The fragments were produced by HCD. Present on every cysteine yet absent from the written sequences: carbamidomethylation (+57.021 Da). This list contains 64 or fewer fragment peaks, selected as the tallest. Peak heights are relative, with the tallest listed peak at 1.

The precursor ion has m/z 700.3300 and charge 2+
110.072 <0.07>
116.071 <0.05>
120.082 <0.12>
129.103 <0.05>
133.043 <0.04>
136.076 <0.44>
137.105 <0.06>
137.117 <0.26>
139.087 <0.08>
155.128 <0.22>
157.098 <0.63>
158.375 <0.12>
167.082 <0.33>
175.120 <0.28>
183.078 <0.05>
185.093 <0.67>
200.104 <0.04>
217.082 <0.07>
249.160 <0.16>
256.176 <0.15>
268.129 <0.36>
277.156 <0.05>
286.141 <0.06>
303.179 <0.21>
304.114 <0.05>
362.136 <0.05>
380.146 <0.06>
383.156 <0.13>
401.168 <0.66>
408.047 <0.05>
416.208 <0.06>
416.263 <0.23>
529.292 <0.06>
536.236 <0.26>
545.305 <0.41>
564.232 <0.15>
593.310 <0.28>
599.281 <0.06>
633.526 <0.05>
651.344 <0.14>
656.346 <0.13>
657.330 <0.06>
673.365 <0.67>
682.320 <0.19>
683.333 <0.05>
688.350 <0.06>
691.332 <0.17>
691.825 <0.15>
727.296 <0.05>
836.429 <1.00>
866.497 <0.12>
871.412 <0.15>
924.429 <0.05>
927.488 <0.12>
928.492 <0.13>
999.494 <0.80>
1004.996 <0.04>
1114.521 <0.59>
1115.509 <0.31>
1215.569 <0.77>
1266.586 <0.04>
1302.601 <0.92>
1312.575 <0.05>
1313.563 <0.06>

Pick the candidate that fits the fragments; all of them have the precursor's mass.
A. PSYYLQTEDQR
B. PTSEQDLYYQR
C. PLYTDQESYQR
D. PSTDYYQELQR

Option D, PSTDYYQELQR.

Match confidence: near certain
Fragment annotation: 836.429 y6, 1302.601 y10, 999.494 y7, 1215.569 y9, 185.093 b2, 673.365 y5, 401.168 b4, 157.098 a2, 1114.521 y8, 136.076 imm Y, 545.305 y4, 268.129 b3-H2O, 167.082 b2-H2O, 175.120 y1, 536.236 a5, 416.263 y3, 303.179 y2, 691.332 prec-H2O++, 564.232 b5, 383.156 b4-H2O, 217.082 internal TD, 286.141 b3, 380.146 internal TDY, 599.281 y9-H2O++, 727.296 b6, 304.114 internal STD, 362.136 internal TDY-H2O